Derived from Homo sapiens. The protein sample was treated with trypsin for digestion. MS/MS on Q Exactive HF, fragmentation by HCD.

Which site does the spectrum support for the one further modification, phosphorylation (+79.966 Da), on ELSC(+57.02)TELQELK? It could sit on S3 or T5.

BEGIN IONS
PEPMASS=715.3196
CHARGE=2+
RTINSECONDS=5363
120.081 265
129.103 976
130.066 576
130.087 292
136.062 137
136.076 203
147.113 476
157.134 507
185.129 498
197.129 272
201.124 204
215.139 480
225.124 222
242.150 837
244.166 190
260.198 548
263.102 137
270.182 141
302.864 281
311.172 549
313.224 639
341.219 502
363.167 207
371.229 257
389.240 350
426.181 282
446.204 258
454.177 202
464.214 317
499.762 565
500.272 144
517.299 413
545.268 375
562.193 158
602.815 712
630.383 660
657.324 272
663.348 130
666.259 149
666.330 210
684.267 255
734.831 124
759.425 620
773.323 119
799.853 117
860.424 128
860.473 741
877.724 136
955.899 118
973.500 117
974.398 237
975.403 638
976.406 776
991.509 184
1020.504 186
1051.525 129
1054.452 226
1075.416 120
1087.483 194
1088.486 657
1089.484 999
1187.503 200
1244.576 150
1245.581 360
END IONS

The fragment evidence, y7 at 860.473 and y8 at 1020.504, agrees with S3 but not with T5. The modified residue is S3: ELS(+79.97)C(+57.02)TELQELK.

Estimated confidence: secure, 99%
Peaks accounted for: 129.103 (y1-H2O); 860.473 (y7); 630.383 (y5); 759.425 (y6); 260.198 (y2); 215.139 (a2); 147.113 (y1); 517.299 (y4); 545.268 (y9-H3PO4(2+)); 389.240 (y3); 130.087 (y1-NH3); 371.229 (y3-H2O); 225.124 (b2-H2O); 666.330 (parent-H3PO4(2+)); 1187.503 (y9); 1020.504 (y8); 500.272 (y4-NH3)